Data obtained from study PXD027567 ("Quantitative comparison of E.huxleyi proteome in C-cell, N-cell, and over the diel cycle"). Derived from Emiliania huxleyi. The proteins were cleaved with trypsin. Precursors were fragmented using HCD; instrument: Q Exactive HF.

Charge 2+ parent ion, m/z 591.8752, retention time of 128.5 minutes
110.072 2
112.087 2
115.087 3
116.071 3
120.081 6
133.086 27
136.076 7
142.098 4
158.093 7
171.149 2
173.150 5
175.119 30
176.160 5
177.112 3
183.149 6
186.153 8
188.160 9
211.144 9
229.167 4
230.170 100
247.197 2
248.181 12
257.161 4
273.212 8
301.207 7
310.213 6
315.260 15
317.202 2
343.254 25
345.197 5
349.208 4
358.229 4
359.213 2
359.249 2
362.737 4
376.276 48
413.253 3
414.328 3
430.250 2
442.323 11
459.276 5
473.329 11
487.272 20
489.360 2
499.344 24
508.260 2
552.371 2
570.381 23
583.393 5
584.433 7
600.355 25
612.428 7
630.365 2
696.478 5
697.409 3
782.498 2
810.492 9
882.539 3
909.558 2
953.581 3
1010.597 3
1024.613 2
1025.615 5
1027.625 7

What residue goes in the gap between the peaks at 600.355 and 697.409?
Subtraction gives 97.054, which matches the residue mass of proline (P) (97.053).

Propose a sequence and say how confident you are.
1. [TMT6plex]-AGELPLVVR	high

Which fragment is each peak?
175.12  y1
583.39  y5
696.48  y6
882.54  y8
301.21  b1
358.23  b2
487.27  b3
600.36  b4
697.41  b5
810.49  b6
909.56  b7
158.09  y1-NH3
257.16  y2-NH3
273.21  a1
459.28  a3
782.50  a6
310.21  internal PLV
112.09  immonium R-NH3
230.17  tag ion